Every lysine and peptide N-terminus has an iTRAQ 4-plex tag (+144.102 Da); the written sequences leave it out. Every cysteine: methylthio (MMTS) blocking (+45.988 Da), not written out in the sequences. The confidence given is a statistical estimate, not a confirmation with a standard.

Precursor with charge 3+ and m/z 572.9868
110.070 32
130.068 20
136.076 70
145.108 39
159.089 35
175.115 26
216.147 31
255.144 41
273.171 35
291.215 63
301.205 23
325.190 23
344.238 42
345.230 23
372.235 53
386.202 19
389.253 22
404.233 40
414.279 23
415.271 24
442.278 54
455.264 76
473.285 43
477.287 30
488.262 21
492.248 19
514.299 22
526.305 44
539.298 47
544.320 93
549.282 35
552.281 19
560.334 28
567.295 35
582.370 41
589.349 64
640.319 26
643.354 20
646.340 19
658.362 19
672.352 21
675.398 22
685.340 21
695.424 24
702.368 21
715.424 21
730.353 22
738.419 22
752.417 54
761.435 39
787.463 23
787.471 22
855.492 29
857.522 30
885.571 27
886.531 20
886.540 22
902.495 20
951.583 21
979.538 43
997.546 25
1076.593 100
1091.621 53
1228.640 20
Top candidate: AGVTAPPGGLYFVAPR (prob. 99%)
Chemical formula: C78[13C]3H125N20[15N]O20
Theoretical neutral mass: 1715.9481 Da
Intensity explained: 39%
Bond coverage: 10 of 15
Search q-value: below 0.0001
Organism: Acidithiobacillus ferrooxidans
Order taken from the database: G8-L10, V13-R16
Ions assigned:
* 1076.593 = y(10)
* 544.320 = b(5)
* 136.076 = imm(Y)
* 589.349 = y(5)
* 752.417 = y(6)
* 442.278 = y(4)
* 372.235 = b(3)
* 526.305 = b(5)-H2O
* 979.538 = y(9)
* 473.285 = b(4)
* 344.238 = a(3)
* 255.144 = y(2)-NH3
* 145.108 = whole tag
* 273.171 = b(2)
* 216.147 = b(1)
* 325.190 = int PGGL
* 738.419 = b(7)

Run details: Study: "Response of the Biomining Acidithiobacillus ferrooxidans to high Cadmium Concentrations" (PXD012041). The material is from Acidithiobacillus ferrooxidans ATCC 53993. Experimental condition: strain: ATCC 53993; material: cells; itraq mix: control (114), adapted to 100 mM CdSO4 (115), 60 min shock in 75 mM CdSO4 (116). Digestion protease: trypsin. Analysis was carried out on TripleTOF 5600.